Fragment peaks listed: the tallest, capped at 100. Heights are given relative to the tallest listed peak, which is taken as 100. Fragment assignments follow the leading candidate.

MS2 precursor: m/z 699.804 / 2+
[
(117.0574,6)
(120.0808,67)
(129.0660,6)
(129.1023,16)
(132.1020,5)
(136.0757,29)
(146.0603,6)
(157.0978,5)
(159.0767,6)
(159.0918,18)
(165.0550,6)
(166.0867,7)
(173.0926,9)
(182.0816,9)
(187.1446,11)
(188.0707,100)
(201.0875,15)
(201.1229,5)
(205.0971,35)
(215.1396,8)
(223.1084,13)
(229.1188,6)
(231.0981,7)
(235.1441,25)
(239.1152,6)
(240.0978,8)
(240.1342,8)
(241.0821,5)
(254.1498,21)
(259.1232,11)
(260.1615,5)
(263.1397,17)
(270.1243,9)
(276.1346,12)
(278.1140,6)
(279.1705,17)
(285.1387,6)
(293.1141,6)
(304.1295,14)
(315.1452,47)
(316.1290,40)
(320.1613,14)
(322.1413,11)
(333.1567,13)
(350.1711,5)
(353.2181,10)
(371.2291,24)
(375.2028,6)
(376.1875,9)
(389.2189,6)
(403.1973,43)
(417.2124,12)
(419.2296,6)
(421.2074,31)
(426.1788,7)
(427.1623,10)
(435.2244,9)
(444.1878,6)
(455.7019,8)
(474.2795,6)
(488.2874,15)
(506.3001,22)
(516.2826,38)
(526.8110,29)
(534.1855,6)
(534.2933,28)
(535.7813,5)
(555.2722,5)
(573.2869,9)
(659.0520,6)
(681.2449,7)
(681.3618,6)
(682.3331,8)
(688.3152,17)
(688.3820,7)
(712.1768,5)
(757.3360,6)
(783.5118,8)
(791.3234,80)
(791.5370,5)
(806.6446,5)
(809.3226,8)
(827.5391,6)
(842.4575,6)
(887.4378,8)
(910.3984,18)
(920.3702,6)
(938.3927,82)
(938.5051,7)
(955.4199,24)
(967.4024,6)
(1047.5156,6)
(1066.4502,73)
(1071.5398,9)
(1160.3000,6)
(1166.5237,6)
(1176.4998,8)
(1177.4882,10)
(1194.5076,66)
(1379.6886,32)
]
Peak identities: 120.0808 -> F immonium; 159.0918 -> W immonium; 205.0971 -> y1; 240.1342 -> b2-H2O; 315.1452 -> y2-H2O; 316.1290 -> y2-NH3; 333.1567 -> y2; 353.2181 -> b3-H2O; 371.2291 -> b3; 444.1878 -> y3-NH3; 555.2722 -> b5-H2O; 573.2869 -> b5; 688.3152 -> b6; 791.3234 -> b7; 910.3984 -> a8; 938.3927 -> b8; 1066.4502 -> b9; 1176.4998 -> b10-H2O; 1177.4882 -> b10-NH3; 1194.5076 -> b10
Top candidate: KELSDDCFQQW
Match confidence: 99%
Mods: none
Theoretical neutral mass: 1397.5922 Da
Cleavages seen: 7 of 10
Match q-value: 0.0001
From protein: Lysosomal Pro-X carboxypeptidase (PRCP, P42785)
Residues the ladder does not order: K1-L3, S4-D5

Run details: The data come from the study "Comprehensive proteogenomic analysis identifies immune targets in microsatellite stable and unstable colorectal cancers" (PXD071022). Sample: Homo sapiens. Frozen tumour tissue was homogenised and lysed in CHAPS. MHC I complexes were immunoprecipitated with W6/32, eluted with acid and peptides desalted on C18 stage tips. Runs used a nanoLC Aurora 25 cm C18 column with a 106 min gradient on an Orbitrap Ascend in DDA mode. Recorded for this sample: material: primary tumor tissue (sigmoid colon); clinical group: colon adenocarcinoma; extract: HLA class I peptides (W6/32 immunoprecipitation). These are peptides measured without any protease digest. The instrument was Orbitrap Ascend.